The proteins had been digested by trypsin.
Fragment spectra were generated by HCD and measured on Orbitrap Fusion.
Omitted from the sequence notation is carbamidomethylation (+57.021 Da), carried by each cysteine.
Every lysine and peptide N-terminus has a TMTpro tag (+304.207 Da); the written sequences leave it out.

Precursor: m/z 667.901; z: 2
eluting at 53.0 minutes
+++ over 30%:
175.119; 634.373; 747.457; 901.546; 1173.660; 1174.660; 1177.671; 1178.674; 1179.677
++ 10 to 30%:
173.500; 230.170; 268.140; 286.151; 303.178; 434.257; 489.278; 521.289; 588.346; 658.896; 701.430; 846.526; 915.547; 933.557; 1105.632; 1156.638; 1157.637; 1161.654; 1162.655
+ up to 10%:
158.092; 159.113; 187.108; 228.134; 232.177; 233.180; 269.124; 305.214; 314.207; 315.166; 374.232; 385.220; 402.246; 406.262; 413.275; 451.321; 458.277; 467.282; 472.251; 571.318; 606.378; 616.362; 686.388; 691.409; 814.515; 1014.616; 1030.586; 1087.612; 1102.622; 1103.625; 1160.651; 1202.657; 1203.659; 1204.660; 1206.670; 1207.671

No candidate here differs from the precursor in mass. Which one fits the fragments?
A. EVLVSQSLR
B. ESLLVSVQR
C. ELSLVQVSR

B - ESLLVSVQR. In terms of matched b and y ions, the counts are 3 for A, 14 for B and 9 for C.

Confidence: 0.99
Labelled peaks:
| m/z | ion |
|---|---|
| 158.09 | y1-NH3 |
| 175.12 | y1 |
| 286.15 | y2-NH3 |
| 303.18 | y2 |
| 305.21 | intact tag |
| 314.21 | internal SLL |
| 315.17 | internal SVQ |
| 385.22 | y3-NH3 |
| 402.25 | y3 |
| 406.26 | a1 |
| 413.28 | internal SLLV |
| 434.26 | b1 |
| 472.25 | y4-NH3 |
| 489.28 | y4 |
| 521.29 | b2 |
| 571.32 | y5-NH3 |
| 588.35 | y5 |
| 606.38 | a3 |
| 616.36 | b3-H2O |
| 634.37 | b3 |
| 658.90 | precursor-H2O 2+ |
| 701.43 | y6 |
| 747.46 | b4 |
| 814.52 | y7 |
| 846.53 | b5 |
| 901.55 | y8 |
| 915.55 | b6-H2O |
| 933.56 | b6 |
| 1014.62 | b7-H2O |